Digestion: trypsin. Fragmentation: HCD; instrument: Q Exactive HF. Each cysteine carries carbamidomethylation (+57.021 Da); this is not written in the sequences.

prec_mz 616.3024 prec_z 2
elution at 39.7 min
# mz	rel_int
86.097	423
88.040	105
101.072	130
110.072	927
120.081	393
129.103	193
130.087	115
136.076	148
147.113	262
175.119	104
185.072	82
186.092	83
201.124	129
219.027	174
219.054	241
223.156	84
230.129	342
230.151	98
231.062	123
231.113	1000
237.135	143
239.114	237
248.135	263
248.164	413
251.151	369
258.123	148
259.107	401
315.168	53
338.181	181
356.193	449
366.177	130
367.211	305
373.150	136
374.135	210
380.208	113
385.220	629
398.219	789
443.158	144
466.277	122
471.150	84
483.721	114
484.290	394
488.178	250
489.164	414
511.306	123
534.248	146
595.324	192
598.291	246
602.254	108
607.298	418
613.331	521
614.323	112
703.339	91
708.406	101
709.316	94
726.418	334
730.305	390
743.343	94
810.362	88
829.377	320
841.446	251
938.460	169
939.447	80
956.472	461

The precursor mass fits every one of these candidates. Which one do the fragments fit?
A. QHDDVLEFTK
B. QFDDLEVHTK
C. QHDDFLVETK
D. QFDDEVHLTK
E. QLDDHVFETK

Result: B, QFDDLEVHTK. How many b and y ions does each candidate match? 2 for A, 8 for B, 2 for C, 5 for D and 2 for E.

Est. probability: 0.99
Assignments: 86.10 [L/I immonium]; 88.04 [D immonium]; 101.07 [a_1]; 110.07 [H immonium]; 120.08 [F immonium]; 129.10 [y_1-H2O]; 130.09 [y_1-NH3]; 147.11 [y_1]; 230.15 [y_2-H2O]; 231.06 [int DD]; 237.14 [int VH]; 239.11 [int HT]; 248.16 [y_2]; 258.12 [b_2-H2O]; 259.11 [b_2-NH3]; 338.18 [int VHT]; 366.18 [int EVH]; 367.21 [y_3-H2O]; 373.15 [b_3-H2O]; 374.14 [b_3-NH3]; 385.22 [y_3]; 466.28 [y_4-H2O]; 483.72 [b_8-H2O²⁺]; 484.29 [y_4]; 488.18 [b_4-H2O]; 489.16 [b_4-NH3]; 534.25 [b_9-H2O²⁺]; 595.32 [y_5-H2O]; 602.25 [b_5-NH3]; 607.30 [precursor-H2O²⁺]; 613.33 [y_5]; 708.41 [y_6-H2O]; 726.42 [y_6]; 730.31 [b_6-H2O]; 829.38 [b_7-H2O]; 841.45 [y_7]; 938.46 [y_8-H2O]; 939.45 [y_8-NH3]; 956.47 [y_8]